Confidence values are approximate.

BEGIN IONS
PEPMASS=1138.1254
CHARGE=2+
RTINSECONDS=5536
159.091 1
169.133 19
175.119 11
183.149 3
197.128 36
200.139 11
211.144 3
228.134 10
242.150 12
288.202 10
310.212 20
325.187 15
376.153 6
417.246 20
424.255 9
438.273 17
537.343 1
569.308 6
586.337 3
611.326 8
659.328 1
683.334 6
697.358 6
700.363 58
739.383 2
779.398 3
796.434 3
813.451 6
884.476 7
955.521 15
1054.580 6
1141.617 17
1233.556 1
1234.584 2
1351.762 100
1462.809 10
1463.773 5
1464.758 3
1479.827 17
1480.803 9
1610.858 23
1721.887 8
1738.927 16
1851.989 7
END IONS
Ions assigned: 175.119 y(1) | 288.202 y(2) | 417.246 y(3) | 700.363 y(6) | 813.451 y(7) | 884.476 y(8) | 955.521 y(9) | 1054.580 y(10) | 1141.617 y(11) | 1351.762 y(13) | 1479.827 y(14) | 1610.858 y(15) | 1738.927 y(16) | 1851.989 y(17) | 228.134 b(2) | 325.187 b(3) | 424.255 b(4) | 537.343 b(5) | 796.434 b(7) | 1462.809 b(14) | 683.334 y(6)-NH3 | 1721.887 y(16)-NH3 | 779.398 b(7)-NH3 | 200.139 a(2) | 169.133 int PV-CO | 183.149 int LP-CO | 197.128 int PV | 211.144 int LP | 242.150 int IQ | 310.212 int LPV | 438.273 int PVIQ | 569.308 int PVIQM
Possible sequences:
1) NLPVIQMQPISVAAIPADELR (prob. 99%)
Elemental formula: C101H171N27O30S | Calculated monoisotopic mass: 2274.2406 Da | Precursor mass error: -1.9 ppm | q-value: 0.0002 | Precursor neutral mass: 2274.236 Da

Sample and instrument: Source organism: Arabidopsis thaliana. The sample: strain: Col-0; material: roots; treatment: naphthyl acetic acid; dose: 5 µM; time: 3 days after treatment (17 days growth); medium: 0.3x Murashige and Skoog, 1% sucrose, liquid; extract: anti-GFP co-immunoprecipitation of crosslinked microsomes. The enzyme used for digestion was trypsin. Acquisition instrument: Q Exactive.